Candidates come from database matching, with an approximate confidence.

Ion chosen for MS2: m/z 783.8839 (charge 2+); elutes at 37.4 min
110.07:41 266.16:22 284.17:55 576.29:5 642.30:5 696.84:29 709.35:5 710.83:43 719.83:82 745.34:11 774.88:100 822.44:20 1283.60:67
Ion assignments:
immonium H 110.07
y(2)-18 266.16
y(2) 284.17
b(12)^2 642.30
y(13)-18^2 696.84
b(6) 709.35
b(13)^2 710.83
y(7) 745.34
precursor-18^2 774.88
b(7) 822.44
b(12) 1283.60
Likeliest peptide: RVVC[Carbamidomethyl]GHIGGMSEHK
Certainty: probable
Modifications: carbamidomethylation on C4
Calculated monoisotopic mass: 1565.7555 Da
Intensity explained: 82%
Bond coverage: 4 of 13
Protein's organism: Pseudomonas putida
Precursor neutral mass: 1565.753 Da
Order taken from the database: R1-H6, G8-E12

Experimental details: The sample material stems from Pseudomonas putida KT2440. Experimental condition: strain: PaW85 (KT2440 isogenic); material: whole cells; genotype: wild type; medium: M9 glucose + casamino acids; time: mid-log phase. The protease here was trypsin. The mass spectrometer used for acquisition was LTQ Orbitrap XL.